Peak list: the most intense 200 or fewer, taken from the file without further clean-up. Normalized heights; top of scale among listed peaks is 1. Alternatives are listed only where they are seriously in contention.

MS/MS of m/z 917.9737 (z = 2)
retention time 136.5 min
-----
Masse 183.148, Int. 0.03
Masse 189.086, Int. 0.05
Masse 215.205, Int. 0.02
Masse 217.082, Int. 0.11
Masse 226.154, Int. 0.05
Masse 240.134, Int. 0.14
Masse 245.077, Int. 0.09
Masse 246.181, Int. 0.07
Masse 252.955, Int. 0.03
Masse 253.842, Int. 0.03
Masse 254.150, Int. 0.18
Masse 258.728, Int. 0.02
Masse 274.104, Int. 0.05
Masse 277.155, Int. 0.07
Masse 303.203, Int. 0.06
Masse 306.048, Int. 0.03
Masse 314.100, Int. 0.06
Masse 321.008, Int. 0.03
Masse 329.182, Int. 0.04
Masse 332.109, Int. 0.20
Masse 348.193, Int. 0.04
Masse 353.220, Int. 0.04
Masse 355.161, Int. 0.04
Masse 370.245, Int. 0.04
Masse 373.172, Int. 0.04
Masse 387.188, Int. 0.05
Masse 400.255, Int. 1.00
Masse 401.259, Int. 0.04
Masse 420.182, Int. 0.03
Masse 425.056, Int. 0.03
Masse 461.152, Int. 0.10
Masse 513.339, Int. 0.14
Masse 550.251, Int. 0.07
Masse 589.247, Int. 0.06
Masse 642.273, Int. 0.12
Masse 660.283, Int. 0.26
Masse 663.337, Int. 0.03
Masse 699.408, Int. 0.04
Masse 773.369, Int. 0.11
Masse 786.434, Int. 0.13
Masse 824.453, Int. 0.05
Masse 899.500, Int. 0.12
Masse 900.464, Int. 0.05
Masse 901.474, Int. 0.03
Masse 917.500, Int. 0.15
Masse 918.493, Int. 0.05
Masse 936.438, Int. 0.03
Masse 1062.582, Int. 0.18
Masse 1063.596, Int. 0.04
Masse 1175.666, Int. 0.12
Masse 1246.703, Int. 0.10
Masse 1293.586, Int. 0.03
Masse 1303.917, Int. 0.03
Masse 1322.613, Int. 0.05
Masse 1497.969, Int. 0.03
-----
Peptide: SEDEKAIYLSADIPGVK
Probability: 99%
Molecular formula: C81H131N19O29
Monoisotopic mass: 1833.9360 Da
Precursor mass error: -1.7 ppm
Share of listed intensity explained: 75%
Backbone bonds with an ion: 13 of 16
Taxon: Chlorobaculum tepidum
Measured neutral mass: 1833.933 Da
Peak labels: 246.18 is y2 | 303.20 is y3 | 400.26 is y4 | 513.34 is y5 | 699.41 is y7 | 786.43 is y8 | 1062.58 is y10 | 1175.67 is y11 | 1246.70 is y12 | 217.08 is b2 | 332.11 is b3 | 461.15 is b4 | 589.25 is b5 | 660.28 is b6 | 773.37 is b7 | 936.44 is b8 | 1322.61 is b12 | 314.10 is b3-H2O | 642.27 is b6-H2O | 189.09 is a2 | 245.08 is int ED | 254.15 is int PGV | 274.10 is int SAD | 277.16 is int IY | 329.18 is int EKA | 348.19 is int AIY | 355.16 is int DEK-H2O | 373.17 is int DEK | 387.19 is int LSAD | 401.26 is y4 iso1

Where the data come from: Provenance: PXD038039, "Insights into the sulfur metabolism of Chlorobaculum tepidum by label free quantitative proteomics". Sampled organism(s): Chlorobaculum tepidum TLS. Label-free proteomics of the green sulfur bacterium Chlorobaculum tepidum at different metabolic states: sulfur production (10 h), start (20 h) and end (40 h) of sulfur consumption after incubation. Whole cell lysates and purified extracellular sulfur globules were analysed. Sample details: material: whole cell lysate; time: 40 hours post incubation. Proteins were proteolysed with trypsin. Precursors were fragmented using HCD.